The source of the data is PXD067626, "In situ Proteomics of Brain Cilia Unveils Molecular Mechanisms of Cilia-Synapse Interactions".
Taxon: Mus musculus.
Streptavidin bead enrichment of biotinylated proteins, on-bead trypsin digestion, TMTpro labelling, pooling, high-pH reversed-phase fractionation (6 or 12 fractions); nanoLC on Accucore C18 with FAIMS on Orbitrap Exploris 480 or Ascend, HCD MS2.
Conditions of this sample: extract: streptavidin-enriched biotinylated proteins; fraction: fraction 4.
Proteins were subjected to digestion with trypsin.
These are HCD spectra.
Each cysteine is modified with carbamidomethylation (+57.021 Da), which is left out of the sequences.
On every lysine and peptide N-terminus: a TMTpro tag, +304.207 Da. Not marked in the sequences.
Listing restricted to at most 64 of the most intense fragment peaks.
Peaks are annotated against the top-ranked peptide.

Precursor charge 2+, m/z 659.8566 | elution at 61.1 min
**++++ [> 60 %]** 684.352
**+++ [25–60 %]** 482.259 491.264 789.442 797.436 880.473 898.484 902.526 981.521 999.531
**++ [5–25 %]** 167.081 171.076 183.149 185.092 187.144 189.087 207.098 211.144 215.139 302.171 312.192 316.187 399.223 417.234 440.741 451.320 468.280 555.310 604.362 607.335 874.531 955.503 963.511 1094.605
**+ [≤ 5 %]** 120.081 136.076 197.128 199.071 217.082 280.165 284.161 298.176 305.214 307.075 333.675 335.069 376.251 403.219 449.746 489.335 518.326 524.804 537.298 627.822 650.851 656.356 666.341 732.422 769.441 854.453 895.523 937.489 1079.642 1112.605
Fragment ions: 207.098 y2+, 468.280 b1+, 555.310 b2+, 684.352 b3+, 797.436 b4+, 898.484 b5+, 999.531 b6+, 1112.605 b7+, 189.087 y2-H2O+, 302.171 y3-H2O+, 403.219 y4-H2O+, 537.298 b2-H2O+, 666.341 b3-H2O+, 880.473 b5-H2O+, 981.521 b6-H2O+, 1094.605 b7-H2O+, 656.356 a3+, 769.441 a4+, 650.851 precursor-H2O++, 187.144 int(LT-CO), 197.128 int(LT-H2O), 199.071 int(SE-H2O), 215.139 int(LT), 217.082 int(SE), 298.176 int(LTT-H2O), 316.187 int(LTT), 417.234 int(TTLT), 136.076 imm Y, 305.214 intact tag
Putative peptide: YSELTTLTS, 99%
PTMs: only the fixed ones | Molecular formula: C52[13C]7H96N10[15N]2O21 | Error: -0.2 ppm | Cleavages seen: 7 of 8 | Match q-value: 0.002 | Protein match: Plectin (Plec, Q9QXS1) | Cleavage: one end was not made by the enzyme